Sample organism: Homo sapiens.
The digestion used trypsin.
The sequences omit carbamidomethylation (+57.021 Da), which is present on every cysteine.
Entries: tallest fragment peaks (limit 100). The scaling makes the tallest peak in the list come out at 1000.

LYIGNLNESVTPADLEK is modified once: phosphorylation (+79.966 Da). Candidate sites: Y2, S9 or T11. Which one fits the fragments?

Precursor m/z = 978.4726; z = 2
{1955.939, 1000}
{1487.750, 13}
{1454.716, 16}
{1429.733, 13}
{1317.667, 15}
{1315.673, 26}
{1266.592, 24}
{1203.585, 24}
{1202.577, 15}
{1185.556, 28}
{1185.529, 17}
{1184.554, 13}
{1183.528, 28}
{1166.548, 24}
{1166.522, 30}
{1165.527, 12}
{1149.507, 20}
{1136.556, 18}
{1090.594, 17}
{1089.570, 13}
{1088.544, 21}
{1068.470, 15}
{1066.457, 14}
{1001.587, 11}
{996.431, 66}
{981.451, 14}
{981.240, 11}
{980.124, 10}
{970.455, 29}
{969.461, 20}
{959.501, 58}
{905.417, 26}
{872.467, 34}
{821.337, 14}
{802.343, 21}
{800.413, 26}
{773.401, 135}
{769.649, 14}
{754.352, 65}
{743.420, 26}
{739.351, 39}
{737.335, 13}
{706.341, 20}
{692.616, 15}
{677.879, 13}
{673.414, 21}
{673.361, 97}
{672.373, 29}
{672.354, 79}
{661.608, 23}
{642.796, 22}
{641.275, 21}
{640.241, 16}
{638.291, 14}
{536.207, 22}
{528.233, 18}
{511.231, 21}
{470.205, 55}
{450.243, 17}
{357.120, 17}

The location is Y2: LY(+79.97)IGNLNESVTPADLEK. Ion(s) b3 at 470.205, b6 at 754.352 and y9 at 959.501: match for Y2, no match for S9. The ion evidence from b6 at 754.352, y7 at 773.401 and y9 at 959.501 matches a modified Y2 and not a modification on T11.

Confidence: 99%
Matched peaks: b2 at 357.120 | b3 at 470.205 | b5 at 641.275 | y6 at 672.354 | b6 at 754.352 | y7 at 773.401 | y15(2+) at 800.413 | y8 at 872.467 | y9 at 959.501 | p-H2O(2+) at 969.461 | b9-H2O at 1066.457 | y10 at 1088.544 | b10-H2O at 1165.527 | b10-NH3 at 1166.522 | b10 at 1183.528 | y11-NH3 at 1185.556 | y11 at 1202.577 | y12 at 1315.673 | p at 1955.939